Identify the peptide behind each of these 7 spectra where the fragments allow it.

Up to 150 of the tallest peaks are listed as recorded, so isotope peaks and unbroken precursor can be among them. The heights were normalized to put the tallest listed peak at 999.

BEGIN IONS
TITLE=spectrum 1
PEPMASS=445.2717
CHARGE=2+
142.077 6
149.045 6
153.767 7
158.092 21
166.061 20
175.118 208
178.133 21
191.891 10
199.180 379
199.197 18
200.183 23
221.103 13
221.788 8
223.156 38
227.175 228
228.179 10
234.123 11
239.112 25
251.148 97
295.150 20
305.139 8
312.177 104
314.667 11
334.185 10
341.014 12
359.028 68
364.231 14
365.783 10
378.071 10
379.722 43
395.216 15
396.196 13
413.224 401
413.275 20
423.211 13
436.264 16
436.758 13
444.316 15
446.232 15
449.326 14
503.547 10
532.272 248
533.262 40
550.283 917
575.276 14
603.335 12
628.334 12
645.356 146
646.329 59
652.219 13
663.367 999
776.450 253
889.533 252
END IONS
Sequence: LLLHTHR
Assignment confidence: 0.99
Assigned peaks:
y5: 663.37
y4: 550.28
y3: 413.22
a2: 199.18
y6: 776.45
precursor: 889.53
y4-H2O: 532.27
b2: 227.18
y1: 175.12
y5-H2O: 645.36
y2: 312.18
LH internal: 251.15
y6-H2O++: 379.72
LH-CO internal: 223.16
HT internal: 239.11
a2 M+1: 200.18
y1-NH3: 158.09
y2-NH3: 295.15
precursor-H2O++: 436.26
y3-H2O: 395.22
LLH internal: 364.23
precursor-NH3++: 436.76
y3-NH3: 396.20
HT-H2O internal: 221.10
b2 M+1: 228.18

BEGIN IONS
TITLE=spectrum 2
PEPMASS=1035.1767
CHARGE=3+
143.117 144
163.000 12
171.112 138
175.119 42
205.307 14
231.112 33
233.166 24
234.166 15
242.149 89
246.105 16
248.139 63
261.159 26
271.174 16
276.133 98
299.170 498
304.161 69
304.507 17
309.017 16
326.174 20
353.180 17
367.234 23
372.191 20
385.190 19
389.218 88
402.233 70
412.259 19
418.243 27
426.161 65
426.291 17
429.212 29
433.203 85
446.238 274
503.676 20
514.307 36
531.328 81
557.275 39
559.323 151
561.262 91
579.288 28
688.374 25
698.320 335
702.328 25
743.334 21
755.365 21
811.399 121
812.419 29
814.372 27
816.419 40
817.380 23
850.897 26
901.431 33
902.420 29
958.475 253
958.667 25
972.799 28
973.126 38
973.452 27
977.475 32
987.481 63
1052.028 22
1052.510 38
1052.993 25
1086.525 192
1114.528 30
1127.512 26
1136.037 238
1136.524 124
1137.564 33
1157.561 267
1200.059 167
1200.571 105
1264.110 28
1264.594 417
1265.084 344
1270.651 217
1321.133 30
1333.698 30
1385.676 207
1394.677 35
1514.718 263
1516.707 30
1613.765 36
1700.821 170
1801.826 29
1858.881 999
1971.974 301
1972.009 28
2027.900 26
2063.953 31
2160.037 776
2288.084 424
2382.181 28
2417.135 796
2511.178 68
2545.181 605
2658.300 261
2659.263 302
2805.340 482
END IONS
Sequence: GIQFLQEQGMLGTSVEDIAQFLHQEER
Assignment confidence: 0.99
Assigned peaks:
y16: 1858.88
y21: 2417.14
y19: 2160.04
y22: 2545.18
b3: 299.17
y24: 2805.34
y20: 2288.08
y22-NH3++: 1264.59
y5: 698.32
y17: 1971.97
b4: 446.24
y9: 1157.56
y12: 1514.72
y23: 2658.30
y7: 958.48
y20-NH3++: 1136.04
y10: 1270.65
y11: 1385.68
y8: 1086.53
y14: 1700.82
y21-H2O++: 1200.06
b5: 559.32
a2: 143.12
b2: 171.11
y6: 811.40
QF internal: 276.13
y4: 561.26
IQ internal: 242.15
IQF internal: 389.22
y3: 433.20
a5: 531.33
y2: 304.16
QF-CO internal: 248.14
y1: 175.12
b7: 816.42
y24-NH3++: 1394.68
y15++: 901.43
y17-H2O++: 977.48
b10-H2O: 1114.53
y23-NH3++: 1321.13
b4-NH3: 429.21
y9++: 579.29
a4: 418.24
FL internal: 261.16
FL-CO internal: 233.17
a3: 271.17

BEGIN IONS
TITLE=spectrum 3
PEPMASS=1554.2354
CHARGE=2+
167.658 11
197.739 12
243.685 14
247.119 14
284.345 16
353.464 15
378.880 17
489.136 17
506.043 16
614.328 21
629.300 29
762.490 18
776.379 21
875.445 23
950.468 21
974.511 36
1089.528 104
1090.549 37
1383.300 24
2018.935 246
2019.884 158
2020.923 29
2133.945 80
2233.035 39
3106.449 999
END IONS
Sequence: KQDAWFVVDPESGETQMTLTTEGPSTPR
Assignment confidence: 0.60
Assigned peaks:
y19: 2018.94
b9: 1089.53
y20: 2133.95
y21: 2233.04
b8: 974.51
b5: 629.30
b7: 875.45
b6: 776.38
y6: 614.33

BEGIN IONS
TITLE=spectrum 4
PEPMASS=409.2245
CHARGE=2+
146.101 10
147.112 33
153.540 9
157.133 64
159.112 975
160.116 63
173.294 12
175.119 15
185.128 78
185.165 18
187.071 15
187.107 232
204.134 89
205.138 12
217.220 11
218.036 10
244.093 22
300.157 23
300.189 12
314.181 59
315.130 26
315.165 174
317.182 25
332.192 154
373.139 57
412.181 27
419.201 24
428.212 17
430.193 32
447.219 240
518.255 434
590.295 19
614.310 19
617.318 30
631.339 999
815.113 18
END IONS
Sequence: SVLADQGK
Assignment confidence: 0.99
Assigned peaks:
y6: 631.34
a2: 159.11
y5: 518.26
y4: 447.22
b2: 187.11
y3-NH3: 315.17
y3: 332.19
y2: 204.13
LA internal: 185.13
LA-CO internal: 157.13
a2 M+1: 160.12
y3-H2O: 314.18
y1: 147.11
y4-NH3: 430.19
ADQ internal: 315.13
LAD internal: 300.16
DQ internal: 244.09
b6: 614.31
LADQ internal: 428.21
AD internal: 187.07
b3: 300.19
y2 M+1: 205.14

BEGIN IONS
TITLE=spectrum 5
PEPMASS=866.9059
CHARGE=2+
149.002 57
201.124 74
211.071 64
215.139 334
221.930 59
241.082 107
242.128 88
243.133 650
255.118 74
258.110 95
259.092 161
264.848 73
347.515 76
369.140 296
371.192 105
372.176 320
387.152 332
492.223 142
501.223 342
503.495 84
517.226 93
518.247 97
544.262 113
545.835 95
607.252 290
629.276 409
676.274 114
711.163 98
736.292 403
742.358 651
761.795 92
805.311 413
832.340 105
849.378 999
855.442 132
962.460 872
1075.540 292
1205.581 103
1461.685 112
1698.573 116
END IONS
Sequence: SLGASCKDSIGWM[Oxidation]FSK
Assignment confidence: 0.90
Assigned peaks:
b9: 849.38
b10: 962.46
b9-NH3: 832.34
b12: 1205.58
b2: 201.12

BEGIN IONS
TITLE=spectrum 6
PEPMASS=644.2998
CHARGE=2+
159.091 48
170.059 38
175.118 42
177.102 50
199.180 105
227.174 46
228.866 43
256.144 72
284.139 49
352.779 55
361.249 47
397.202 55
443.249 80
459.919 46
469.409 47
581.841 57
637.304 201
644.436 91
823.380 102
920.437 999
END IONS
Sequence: GFYPWGQYNR
Assignment confidence: 0.90
Assigned peaks:
y7: 920.44
y5: 637.30
y6: 823.38
PW-CO internal: 256.14
a2: 177.10
PW internal: 284.14
immonium W: 159.09
y1: 175.12

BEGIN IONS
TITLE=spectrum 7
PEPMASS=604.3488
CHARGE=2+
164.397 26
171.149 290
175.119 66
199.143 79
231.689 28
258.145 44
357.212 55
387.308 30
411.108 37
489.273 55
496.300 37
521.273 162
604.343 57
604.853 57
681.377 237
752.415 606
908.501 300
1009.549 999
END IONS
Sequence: VVTGVANALAHR
Assignment confidence: 0.99
Assigned peaks:
y10: 1009.55
y7: 752.42
y9: 908.50
a2: 171.15
y6: 681.38
b2: 199.14
y1: 175.12
precursor++: 604.34
b4: 357.21
VTG internal: 258.15
y4: 496.30

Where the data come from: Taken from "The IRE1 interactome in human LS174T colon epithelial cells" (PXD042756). The sample derives from Homo sapiens. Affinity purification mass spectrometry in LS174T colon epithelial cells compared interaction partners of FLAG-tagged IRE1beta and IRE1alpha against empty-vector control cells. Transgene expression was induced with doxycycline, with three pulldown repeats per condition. The proteins had been digested by trypsin. Instrument of acquisition: Q Exactive. Where isotope peaks gave a fragment's charge, it was converted to its singly charged m/z.